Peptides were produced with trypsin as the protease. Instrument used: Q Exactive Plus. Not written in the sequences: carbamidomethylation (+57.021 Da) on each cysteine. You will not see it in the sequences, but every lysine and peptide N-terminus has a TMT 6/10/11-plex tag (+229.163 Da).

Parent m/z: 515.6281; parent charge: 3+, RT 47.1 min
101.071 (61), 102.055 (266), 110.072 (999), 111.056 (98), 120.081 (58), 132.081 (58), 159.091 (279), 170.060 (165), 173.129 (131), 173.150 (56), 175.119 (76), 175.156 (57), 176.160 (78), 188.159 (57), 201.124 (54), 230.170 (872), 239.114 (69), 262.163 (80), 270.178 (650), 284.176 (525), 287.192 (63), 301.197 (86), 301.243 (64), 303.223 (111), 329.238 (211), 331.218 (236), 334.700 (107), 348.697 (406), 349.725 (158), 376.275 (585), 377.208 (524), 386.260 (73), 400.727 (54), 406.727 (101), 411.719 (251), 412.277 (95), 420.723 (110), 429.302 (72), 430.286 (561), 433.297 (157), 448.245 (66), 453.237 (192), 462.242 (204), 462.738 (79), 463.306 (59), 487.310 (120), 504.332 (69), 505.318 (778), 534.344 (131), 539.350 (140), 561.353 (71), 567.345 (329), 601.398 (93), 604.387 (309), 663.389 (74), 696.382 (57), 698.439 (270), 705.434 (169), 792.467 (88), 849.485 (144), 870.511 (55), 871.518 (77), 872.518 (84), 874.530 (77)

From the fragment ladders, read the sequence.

Precursor: m/z 515.6281; charge: 3+; neutral mass: 1543.862 Da.

Here is the y series, read from the C-terminus and starting from water plus a proton (19.018):
y1 376.275: +357.257 = K(+229.16)
y2 505.318: +129.043 = E
y3 604.387: +99.069 = V
y4 705.434: +101.047 = T
y5 792.467: +87.033 = S
y6 849.485: +57.018 = G
Gap between the last y ion and the whole peptide (MH+): 695.38 = an unassigned stretch

b ions read from the N-terminal end; the starting point is a proton (1.007):
b1 329.238: +328.231 = V with the terminal +229.16
b2 430.286: +101.048 = T
b3 567.345: +137.059 = H
b4 696.382: +129.037 = E

The peptide VTHEGSTVEK is the match, with a theoretical mass of 1543.861 Da.

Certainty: 0.99
Fragment assignments: E immonium (102.055); H immonium (110.072); int TV-CO (173.129); int TV (201.124); cleaved tag (230.170); int TH (239.114); b3++ (284.176); a1 (301.243); b1 (329.238); b4++ (348.697); y1 (376.275); b5++ (377.208); b6-H2O++ (411.719); b2-H2O (412.277); b6++ (420.723); b2 (430.286); b7-H2O++ (462.242); y2-H2O (487.310); y2 (505.318); a3 (539.350); b3 (567.345); y3 (604.387); b4 (696.382); y4 (705.434); y5 (792.467); y6 (849.485)